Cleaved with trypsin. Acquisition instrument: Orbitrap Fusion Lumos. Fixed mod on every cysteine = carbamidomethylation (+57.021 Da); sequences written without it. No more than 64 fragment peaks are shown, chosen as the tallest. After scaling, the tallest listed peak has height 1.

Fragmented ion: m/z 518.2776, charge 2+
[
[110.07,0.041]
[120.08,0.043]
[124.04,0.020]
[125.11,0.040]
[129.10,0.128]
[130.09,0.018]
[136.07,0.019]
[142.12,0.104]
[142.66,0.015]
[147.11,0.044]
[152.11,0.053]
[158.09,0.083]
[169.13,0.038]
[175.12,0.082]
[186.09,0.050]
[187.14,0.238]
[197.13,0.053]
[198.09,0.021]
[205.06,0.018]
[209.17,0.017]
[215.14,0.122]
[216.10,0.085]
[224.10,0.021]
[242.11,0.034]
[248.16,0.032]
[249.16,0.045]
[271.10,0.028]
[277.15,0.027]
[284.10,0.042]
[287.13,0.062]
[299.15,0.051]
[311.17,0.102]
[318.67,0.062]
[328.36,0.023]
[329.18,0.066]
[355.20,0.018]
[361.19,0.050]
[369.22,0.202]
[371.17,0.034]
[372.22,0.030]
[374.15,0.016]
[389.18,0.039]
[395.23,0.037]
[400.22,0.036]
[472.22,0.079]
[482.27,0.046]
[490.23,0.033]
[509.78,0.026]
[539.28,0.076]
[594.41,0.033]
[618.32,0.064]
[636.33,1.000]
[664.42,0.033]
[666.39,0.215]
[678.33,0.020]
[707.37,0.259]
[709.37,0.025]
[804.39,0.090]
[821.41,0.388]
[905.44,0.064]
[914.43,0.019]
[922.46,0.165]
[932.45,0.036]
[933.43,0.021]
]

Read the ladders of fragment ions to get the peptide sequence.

Neutral mass 1034.541 Da (precursor m/z 518.2776, 2+).

y-ion ladder, read starting at the C-terminus, from H2O plus a proton (19.018):
y1 147.11: +128.09 = K
y2 248.16: +101.05 = T
y3 395.23: +147.07 = F
y5 539.28: +144.05 = a gap that could be G + S
y6 636.33: +97.05 = P
y7 707.37: +71.04 = A
y8 821.41: +114.04 = N
y9 922.46: +101.05 = T
Beyond the last y ion, up to the whole peptide (MH+): 113.09 = L/I

The b series goes from the N-terminus, and its starting value is a proton (1.007):
b2 215.14: +214.13 = a gap that could be L/I + T
b3 329.18: +114.04 = N
b4 400.22: +71.04 = A

Sequence with mass gaps: LTNAP<gap 144.05>FTK. Read L as L or I.

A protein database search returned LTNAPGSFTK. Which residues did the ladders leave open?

144.05 Da is GS, whose residues add up to 144.053.
Its calculated mass is 1034.540 Da, and the precursor gives 1034.541.

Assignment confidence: very strong, 99%
Assignments: 120.08 (Imm-F), 129.10 (y1-H2O), 130.09 (y1-NH3), 147.11 (y1), 158.09 (int(NA-CO)), 186.09 (int(NA)), 187.14 (a2), 197.13 (b2-H2O), 198.09 (int(TN-H2O)), 215.14 (b2), 216.10 (int(TN)), 224.10 (int(PGS-H2O)), 242.11 (int(PGS)), 248.16 (y2), 287.13 (int(TNA)), 311.17 (b3-H2O), 318.67 (y6^2), 329.18 (b3), 372.22 (a4), 389.18 (int(PGSF)), 395.23 (y3), 400.22 (b4), 490.23 (int(PGSFT)), 539.28 (y5), 618.32 (y6-H2O), 636.33 (y6), 707.37 (y7), 804.39 (y8-NH3), 821.41 (y8), 905.44 (y9-NH3), 922.46 (y9)